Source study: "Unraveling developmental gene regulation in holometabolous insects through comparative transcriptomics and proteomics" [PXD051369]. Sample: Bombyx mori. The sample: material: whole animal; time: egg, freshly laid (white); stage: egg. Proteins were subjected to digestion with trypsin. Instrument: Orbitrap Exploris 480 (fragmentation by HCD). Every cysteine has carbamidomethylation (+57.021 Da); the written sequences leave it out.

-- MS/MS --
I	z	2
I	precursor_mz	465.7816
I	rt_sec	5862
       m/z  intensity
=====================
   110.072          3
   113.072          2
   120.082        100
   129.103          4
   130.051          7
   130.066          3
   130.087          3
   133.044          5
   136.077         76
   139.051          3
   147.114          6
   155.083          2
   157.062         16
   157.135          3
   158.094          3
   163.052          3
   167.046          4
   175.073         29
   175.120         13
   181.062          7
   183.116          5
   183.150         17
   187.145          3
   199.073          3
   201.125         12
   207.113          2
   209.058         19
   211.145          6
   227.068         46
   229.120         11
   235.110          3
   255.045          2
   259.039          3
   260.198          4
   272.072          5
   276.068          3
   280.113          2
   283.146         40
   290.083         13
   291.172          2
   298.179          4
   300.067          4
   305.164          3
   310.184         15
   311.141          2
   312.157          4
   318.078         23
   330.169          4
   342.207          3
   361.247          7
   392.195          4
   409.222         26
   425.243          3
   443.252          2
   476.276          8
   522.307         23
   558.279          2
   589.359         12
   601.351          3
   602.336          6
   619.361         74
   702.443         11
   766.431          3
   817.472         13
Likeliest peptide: LDILDTLK, 0.90
Modified residues: none | Formula: C42H75N9O14 | Share of listed intensity explained: 12% | Cleavages seen: 7 of 7 | Protein: Adenylosuccinate synthetase (A0A8R2R9Y5) | Position in protein: 358-365 | Taxon: Bombyx mori | Precursor neutral mass: 929.549 Da | Order not fixed by the main ion series: none
Marked peaks: y1-H2O (129.103) | y1-NH3 (130.087) | y1 (147.114) | a2 (201.125) | b2 (229.120) | y2 (260.198) | b3 (342.207) | y3 (361.247) | y4 (476.276) | y5 (589.359) | y6 (702.443) | y7 (817.472)
Probable second peptide in the scan: YFPLSFR, 2+, precursor 465.25. Ions: y1 (175.120) | b2 (311.141) | y3 (409.222) | y4 (522.307) | y5 (619.361) | y6 (766.431)